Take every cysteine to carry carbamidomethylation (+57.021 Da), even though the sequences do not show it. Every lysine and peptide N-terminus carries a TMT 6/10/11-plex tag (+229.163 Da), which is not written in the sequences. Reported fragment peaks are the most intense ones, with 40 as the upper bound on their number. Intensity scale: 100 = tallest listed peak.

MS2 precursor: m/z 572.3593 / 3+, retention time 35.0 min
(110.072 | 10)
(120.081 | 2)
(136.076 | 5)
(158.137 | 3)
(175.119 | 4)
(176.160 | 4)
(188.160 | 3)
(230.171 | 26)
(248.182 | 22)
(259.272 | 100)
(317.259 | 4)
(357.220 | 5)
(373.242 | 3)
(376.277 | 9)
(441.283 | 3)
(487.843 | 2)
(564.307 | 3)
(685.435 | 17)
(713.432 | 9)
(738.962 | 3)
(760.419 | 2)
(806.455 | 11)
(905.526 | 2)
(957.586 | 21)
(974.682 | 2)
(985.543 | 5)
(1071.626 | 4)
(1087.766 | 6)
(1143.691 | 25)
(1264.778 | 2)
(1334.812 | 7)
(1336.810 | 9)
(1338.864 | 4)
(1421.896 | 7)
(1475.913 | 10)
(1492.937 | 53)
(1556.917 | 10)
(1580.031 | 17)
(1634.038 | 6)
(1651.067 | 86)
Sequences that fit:
- M[+15.9949]NHLQLKK (high, 90%)
Calculated monoisotopic mass: 1714.0532 Da
Precursor error: +1.7 ppm
Backbone bonds with an ion: 4 of 7
Source protein: Probable nicotinate-nucleotide pyrophosphorylase [carboxylating] (nadC, P39666)
Precursor neutral mass: 1714.056 Da
Identified fragments:
(110.072 | 10) = Imm-H
(120.081 | 2) = ?
(136.076 | 5) = ?
(158.137 | 3) = ?
(175.119 | 4) = ?
(176.160 | 4) = ?
(188.160 | 3) = ?
(230.171 | 26) = whole tag
(248.182 | 22) = ?
(259.272 | 100) = ?
(317.259 | 4) = ?
(357.220 | 5) = ?
(373.242 | 3) = ?
(376.277 | 9) = y1
(441.283 | 3) = ?
(487.843 | 2) = y4(2+)
(564.307 | 3) = b3-CH4SO
(685.435 | 17) = ?
(713.432 | 9) = ?
(738.962 | 3) = ?
(760.419 | 2) = ?
(806.455 | 11) = ?
(905.526 | 2) = ?
(957.586 | 21) = ?
(974.682 | 2) = y4
(985.543 | 5) = ?
(1071.626 | 4) = ?
(1087.766 | 6) = y5
(1143.691 | 25) = ?
(1264.778 | 2) = ?
(1334.812 | 7) = ?
(1336.810 | 9) = ?
(1338.864 | 4) = y7
(1421.896 | 7) = ?
(1475.913 | 10) = ?
(1492.937 | 53) = ?
(1556.917 | 10) = ?
(1580.031 | 17) = ?
(1634.038 | 6) = ?
(1651.067 | 86) = ?

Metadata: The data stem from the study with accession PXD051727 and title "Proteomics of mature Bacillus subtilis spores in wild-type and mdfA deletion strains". organism=Bacillus subtilis PY79. Conditions of this sample: strain: PY79; material: mature spores; extract: high pH reversed-phase peptide fraction; fraction: 7. Digested with trypsin. The instrument in this experiment was Orbitrap Fusion.